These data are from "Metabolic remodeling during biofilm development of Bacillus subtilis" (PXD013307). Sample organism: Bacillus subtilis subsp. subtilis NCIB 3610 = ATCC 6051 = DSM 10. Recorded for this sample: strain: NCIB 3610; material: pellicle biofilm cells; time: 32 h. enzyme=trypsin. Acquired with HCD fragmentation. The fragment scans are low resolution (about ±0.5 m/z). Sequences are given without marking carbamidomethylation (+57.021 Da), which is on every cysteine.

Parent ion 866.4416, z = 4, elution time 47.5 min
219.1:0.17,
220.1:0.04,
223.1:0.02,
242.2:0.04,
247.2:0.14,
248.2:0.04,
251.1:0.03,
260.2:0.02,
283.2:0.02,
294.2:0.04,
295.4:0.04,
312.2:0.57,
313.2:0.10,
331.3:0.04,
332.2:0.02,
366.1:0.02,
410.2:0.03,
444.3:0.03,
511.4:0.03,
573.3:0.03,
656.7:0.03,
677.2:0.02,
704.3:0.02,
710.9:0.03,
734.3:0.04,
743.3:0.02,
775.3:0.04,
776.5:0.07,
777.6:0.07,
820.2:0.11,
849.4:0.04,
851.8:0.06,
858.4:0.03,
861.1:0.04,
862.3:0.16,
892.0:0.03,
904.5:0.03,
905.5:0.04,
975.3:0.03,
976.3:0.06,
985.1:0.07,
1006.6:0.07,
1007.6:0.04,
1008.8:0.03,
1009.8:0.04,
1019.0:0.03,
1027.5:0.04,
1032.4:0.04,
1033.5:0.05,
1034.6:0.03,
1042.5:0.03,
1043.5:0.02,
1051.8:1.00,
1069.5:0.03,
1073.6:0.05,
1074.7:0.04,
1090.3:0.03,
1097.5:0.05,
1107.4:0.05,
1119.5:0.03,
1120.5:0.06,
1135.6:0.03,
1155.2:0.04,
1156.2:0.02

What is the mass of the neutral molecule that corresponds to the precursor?
First m/z − 1.00728, then × 4: 3461.737 Da.

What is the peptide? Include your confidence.
IQLRPVAIDEERFENRPMMYIALSYDHR
Confidence in the match: near certain

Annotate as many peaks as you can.
y2 312.2
y5 677.2
y19+++ 820.2
b2 242.2
b4 511.4
b9 1006.6
b10 1135.6
b4-H2O++ 247.2
b9 M+1 1007.6

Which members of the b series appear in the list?
b2, b4, b9 and b10.